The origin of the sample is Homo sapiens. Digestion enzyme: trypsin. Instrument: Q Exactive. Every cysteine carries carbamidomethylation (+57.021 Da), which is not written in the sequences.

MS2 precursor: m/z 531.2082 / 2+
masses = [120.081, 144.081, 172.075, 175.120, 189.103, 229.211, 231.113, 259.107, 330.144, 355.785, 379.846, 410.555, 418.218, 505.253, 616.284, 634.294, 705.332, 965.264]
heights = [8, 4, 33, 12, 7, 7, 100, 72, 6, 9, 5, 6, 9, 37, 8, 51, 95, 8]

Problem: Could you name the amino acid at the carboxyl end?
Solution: R, arginine.

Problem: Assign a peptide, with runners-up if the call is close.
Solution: [+42.0106]-S[+79.9663]FAESGWR
Certainty: 0.99

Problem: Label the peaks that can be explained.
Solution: Imm-F = 120.081, y1 = 175.120, b2-98 = 259.107, b3-98 = 330.144, y3 = 418.218, y4 = 505.253, y5-18 = 616.284, y5 = 634.294, y6 = 705.332